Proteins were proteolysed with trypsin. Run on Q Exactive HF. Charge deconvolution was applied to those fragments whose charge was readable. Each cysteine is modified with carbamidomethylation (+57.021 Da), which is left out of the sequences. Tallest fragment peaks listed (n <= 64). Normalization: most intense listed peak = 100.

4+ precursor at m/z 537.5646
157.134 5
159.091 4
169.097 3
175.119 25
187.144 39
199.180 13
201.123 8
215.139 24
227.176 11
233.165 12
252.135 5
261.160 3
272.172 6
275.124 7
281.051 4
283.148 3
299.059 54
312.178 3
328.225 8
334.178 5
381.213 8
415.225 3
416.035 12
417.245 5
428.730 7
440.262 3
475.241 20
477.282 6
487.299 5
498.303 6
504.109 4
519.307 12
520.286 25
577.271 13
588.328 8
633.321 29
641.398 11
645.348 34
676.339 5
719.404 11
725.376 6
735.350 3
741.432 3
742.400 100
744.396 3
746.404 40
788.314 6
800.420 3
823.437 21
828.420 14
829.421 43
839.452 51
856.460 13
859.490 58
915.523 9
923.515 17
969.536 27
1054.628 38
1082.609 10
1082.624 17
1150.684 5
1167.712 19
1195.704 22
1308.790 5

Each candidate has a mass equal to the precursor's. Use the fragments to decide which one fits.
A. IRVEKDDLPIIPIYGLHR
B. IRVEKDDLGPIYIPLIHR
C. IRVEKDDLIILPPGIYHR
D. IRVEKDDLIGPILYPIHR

C: IRVEKDDLIILPPGIYHR. Number of matched b and y ions: 8 for A, 7 for B, 15 for C and 8 for D.

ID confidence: 99%
Fragment matches:
m/z 175.119: y1
m/z 252.135: int PPG
m/z 312.178: y2
m/z 334.178: int GIY
m/z 428.730: b7^2
m/z 475.241: y3
m/z 498.303: b4
m/z 588.328: y4
m/z 645.348: y5
m/z 725.376: y6-17
m/z 741.432: b6
m/z 742.400: y6
m/z 839.452: y7
m/z 856.460: b7
m/z 969.536: b8
m/z 1054.628: a9
m/z 1082.624: b9
m/z 1167.712: a10
m/z 1195.704: b10
m/z 1308.790: b11